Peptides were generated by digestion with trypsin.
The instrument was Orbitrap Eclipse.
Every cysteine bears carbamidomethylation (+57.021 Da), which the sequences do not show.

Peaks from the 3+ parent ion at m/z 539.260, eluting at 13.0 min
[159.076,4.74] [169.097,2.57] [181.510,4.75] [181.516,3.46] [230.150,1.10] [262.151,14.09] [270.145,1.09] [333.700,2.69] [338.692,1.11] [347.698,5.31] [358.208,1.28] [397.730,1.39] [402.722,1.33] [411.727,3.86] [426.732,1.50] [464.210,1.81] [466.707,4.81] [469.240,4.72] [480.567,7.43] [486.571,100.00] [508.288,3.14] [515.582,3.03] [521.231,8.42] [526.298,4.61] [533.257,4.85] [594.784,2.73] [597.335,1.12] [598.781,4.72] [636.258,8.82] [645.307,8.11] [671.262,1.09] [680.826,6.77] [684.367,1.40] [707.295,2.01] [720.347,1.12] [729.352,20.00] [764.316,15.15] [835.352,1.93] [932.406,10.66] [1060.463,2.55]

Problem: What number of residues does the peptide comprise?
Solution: 17 amino acid residues.

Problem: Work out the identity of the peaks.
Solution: 262.15 y(2)+; 464.21 y(4)+; 521.23 y(5)+; 636.26 y(6)+; 707.30 y(7)+; 764.32 y(8)+; 835.35 y(9)+; 932.41 y(10)+; 466.71 y(10)++; 1060.46 y(11)+; 594.78 y(12)++; 645.31 y(13)++; 680.83 y(14)++; 729.35 y(15)++; 486.57 y(15)+++; 515.58 y(16)+++; 159.08 b(2)+; 684.37 b(7)+; 426.73 b(9)++; 720.35 y(15)-H2O++; 270.15 b(6)-NH3++; 533.26 parent-H2O+++; 169.10 int(PA); 230.15 int(TK); 358.21 int(TKQ); 526.30 int(PATKQ)

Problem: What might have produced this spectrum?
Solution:
1. ASPATKQPAGADGSDSR: 0.99